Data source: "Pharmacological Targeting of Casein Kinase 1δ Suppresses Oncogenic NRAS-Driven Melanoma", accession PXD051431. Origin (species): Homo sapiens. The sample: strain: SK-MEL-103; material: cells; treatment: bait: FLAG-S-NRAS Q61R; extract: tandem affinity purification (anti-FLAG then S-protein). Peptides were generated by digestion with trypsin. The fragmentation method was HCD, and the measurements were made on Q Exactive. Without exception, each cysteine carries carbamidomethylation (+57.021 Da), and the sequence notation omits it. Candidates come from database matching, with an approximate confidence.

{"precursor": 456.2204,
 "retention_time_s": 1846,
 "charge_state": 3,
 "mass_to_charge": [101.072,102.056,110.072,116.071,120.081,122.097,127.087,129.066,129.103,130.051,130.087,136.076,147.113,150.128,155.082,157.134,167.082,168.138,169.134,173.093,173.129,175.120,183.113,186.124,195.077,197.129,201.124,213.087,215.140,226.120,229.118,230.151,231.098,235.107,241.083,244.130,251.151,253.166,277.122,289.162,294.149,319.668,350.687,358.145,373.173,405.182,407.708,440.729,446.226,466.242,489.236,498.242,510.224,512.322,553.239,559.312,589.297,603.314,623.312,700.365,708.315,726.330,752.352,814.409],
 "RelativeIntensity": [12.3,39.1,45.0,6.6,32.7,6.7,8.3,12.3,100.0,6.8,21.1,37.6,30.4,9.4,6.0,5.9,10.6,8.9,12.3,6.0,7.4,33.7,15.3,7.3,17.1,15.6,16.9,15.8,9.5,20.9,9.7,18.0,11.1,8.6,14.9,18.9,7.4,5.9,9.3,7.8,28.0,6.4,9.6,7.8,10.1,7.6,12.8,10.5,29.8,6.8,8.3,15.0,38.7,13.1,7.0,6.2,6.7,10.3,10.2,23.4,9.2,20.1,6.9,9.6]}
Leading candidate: EEIDKEISEM[+15.9949]K, probability 0.99
PTMs: oxidation on M10
Calculated monoisotopic mass: 1365.6334 Da
Precursor mass error: +4.4 ppm
Explained intensity: 44%
Bonds covered: 7 of 10
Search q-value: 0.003
Protein: Actin-related protein 2/3 complex subunit 4 (ARPC4, P59998)
Protein positions: 140-150
Taxon: Homo sapiens
Specificity: one end was not made by the enzyme
Ions assigned: 102.056 a1; 129.103 y1-H2O; 130.087 y1-NH3; 147.113 y1; 230.151 y2-CH4SO; 231.098 a2; 241.083 b2-H2O; 277.122 y2-NH3; 294.149 y2; 373.173 internal DKE; 405.182 y3-H2O; 440.729 y7^2; 446.226 y4-CH4SO; 466.242 y8-CH4SO^2; 489.236 y8-H2O^2; 498.242 y8^2; 510.224 y4; 559.312 y5-CH4SO; 623.312 y5; 726.330 b6-H2O; 752.352 y6